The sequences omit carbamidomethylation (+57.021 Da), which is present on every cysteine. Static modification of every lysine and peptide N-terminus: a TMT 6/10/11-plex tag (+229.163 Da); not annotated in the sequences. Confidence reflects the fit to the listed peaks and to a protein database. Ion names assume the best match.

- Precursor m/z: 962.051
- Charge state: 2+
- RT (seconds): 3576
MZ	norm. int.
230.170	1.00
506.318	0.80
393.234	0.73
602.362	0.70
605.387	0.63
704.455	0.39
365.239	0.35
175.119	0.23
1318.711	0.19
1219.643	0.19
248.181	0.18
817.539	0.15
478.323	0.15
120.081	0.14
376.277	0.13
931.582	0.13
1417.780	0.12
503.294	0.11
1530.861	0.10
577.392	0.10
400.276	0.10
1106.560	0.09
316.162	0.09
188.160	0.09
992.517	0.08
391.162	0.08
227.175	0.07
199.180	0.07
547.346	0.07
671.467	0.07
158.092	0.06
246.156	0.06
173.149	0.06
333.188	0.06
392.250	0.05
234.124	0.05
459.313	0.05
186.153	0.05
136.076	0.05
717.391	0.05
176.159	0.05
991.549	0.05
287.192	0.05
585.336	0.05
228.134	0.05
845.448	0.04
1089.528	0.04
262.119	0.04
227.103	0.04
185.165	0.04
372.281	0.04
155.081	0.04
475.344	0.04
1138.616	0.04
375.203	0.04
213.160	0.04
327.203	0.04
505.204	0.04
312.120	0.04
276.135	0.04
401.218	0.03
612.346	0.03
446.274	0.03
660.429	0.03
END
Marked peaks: 175.12 y(1) +R; 246.16 y(2) +A; 333.19 y(3) +S; 446.27 y(4) +L; 503.29 y(5) +G; 602.36 y(6) +V; 717.39 y(7) +D; 845.45 y(8) +Q; 992.52 y(9) +F; 1106.56 y(10) +N; 1219.64 y(11) +L; 1318.71 y(12) +V; 1417.78 y(13) +V; 1530.86 y(14) +L; 393.23 b(1) +Y; 506.32 b(2) +L; 605.39 b(3) +V; 704.46 b(4) +V; 817.54 b(5) +L; 931.58 b(6) +N; 158.09 y(1)-17; 316.16 y(3)-17; 585.34 y(6)-17; 1089.53 y(10)-17; 365.24 a(1); 478.32 a(2); 577.39 a(3); 185.17 int. LV-28; 213.16 int. LV; 228.13 int. LN; 234.12 int. NF-28; 262.12 int. NF; 276.14 int. FQ; 327.20 int. VLN; 375.20 int. LNF; 391.16 int. FQD; 505.20 int. NFQD; 120.08 immonium F; 136.08 immonium Y; 230.17 intact tag
Sequences that fit:
1. YLVVLNFQDVGLSAR, 99%
Mods: only the fixed ones | Formula: C86[13C]4H144N21[15N]O24 | Monoisotopic mass: 1922.0828 Da | Bonds covered: 14 of 14 | Protein: Amino acid transporter heavy chain SLC3A2 (Slc3a2, Q794F9) | Residues: 457-471 | Taxon: Rattus norvegicus | Neutral mass: 1922.087 Da

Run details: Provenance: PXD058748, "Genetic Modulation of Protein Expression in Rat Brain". Taxonomy: Rattus norvegicus. Recorded for this sample: material: whole brain. The sample was digested using trypsin. Acquired on Orbitrap Fusion with HCD.